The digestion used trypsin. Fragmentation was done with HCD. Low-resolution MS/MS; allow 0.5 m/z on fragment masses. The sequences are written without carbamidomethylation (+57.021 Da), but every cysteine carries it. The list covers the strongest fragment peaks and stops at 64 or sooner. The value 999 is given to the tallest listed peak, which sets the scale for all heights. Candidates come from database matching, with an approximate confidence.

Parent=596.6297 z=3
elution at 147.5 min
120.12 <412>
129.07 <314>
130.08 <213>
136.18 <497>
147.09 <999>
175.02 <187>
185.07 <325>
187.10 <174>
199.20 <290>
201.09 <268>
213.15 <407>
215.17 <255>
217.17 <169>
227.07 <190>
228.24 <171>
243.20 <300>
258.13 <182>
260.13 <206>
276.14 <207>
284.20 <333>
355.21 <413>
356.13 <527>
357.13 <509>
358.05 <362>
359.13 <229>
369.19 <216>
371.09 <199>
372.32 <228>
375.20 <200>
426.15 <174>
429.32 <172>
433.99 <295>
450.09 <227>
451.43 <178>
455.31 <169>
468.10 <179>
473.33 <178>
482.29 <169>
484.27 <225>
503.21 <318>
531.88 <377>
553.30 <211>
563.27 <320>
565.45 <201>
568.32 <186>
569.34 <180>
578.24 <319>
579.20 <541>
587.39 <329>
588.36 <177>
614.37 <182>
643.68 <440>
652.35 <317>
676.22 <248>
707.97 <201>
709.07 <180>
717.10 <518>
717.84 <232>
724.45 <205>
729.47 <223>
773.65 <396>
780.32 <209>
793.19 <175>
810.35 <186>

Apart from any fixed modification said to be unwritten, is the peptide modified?
Yes, cyclisation to pyroglutamate on the N-terminus.

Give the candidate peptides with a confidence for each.
- [Gln->pyro-Glu]-QMLEQLKEEIEASEK (prob. 99%)

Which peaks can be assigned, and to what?
147.09 is y1; 276.14 is y2; 563.27 is y5; 676.22 is y6; 531.88 is y9(2+); 355.21 is y9(3+); 652.35 is y11(2+); 717.10 is y12(2+); 773.65 is y13(2+); 356.13 is b3; 129.07 is y1-18; 258.13 is y2-18; 243.20 is b2 or b4(2+)

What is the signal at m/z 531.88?
The peak at m/z 531.88 is y9(2+): the last 9 residues (KEEIEASEK), charge 2+.